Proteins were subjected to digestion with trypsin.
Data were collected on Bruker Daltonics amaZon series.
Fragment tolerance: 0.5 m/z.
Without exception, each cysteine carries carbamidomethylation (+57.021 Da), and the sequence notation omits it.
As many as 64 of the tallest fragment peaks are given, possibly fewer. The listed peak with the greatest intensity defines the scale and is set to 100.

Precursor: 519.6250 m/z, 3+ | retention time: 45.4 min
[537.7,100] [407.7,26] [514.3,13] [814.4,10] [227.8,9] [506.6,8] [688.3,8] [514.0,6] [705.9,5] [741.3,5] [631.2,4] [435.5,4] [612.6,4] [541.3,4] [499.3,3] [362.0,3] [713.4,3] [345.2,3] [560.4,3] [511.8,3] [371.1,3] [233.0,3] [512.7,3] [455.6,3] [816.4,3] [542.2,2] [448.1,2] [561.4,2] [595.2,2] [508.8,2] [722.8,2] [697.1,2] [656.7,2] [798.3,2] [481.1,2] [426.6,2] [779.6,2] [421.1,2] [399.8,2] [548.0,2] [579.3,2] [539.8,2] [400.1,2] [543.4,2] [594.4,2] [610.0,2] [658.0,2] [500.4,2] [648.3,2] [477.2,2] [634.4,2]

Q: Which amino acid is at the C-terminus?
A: K (lysine).

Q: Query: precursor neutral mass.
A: M = (m/z − 1.00728) × 3 = 1555.853 Da.

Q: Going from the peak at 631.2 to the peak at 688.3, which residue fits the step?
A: Peak-to-peak difference 57.1; matches glycine (G), residue mass 57.0.

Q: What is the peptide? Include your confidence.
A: IKEQLEGAGAQVSVK 99%

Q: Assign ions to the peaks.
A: {"499.3": "b4", "631.2": "y6", "688.3": "y7", "705.9": "b14++", "741.3": "b6", "816.4": "y9"}

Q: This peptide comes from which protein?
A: Large ribosomal subunit protein bL12 (rplL, K0NJI6), residues 115 to 129.

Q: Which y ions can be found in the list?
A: y6, y7 and y9.